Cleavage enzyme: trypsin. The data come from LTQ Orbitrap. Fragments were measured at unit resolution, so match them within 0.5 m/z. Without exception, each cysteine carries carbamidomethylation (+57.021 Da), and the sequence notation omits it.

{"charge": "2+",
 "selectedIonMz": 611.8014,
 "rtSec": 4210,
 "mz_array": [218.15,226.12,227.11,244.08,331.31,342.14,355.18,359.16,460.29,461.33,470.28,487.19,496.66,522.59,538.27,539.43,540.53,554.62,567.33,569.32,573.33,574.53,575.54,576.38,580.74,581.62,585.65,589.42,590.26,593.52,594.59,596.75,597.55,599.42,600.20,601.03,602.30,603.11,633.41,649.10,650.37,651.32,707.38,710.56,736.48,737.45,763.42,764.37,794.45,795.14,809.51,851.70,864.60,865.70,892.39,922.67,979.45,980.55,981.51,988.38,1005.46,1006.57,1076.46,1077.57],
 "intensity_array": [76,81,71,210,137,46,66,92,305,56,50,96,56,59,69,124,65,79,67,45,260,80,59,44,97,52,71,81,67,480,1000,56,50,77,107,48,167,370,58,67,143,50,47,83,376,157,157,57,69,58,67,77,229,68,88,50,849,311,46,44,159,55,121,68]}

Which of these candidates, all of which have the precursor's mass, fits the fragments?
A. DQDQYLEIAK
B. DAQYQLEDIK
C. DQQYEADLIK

Option A.

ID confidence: 0.99
Fragment annotation: 218.15 y2+; 226.12 b2-H2O+; 244.08 b2+; 331.31 y3+; 342.14 b3-NH3+; 359.16 b3+; 460.29 y4+; 461.33 y4+ M+1; 470.28 b4-NH3+; 487.19 b4+; 573.33 y5+; 574.53 y5+ M+1; 603.11 parent-H2O++; 650.37 b5+; 651.32 b5+ M+1; 736.48 y6+; 737.45 y6+ M+1; 763.42 b6+; 764.37 b6+ M+1; 864.60 y7+; 865.70 y7+ M+1; 892.39 b7+; 979.45 y8+; 980.55 y8+ M+1; 988.38 b8-NH3+; 1005.46 b8+; 1006.57 b8+ M+1; 1076.46 b9+; 1077.57 b9+ M+1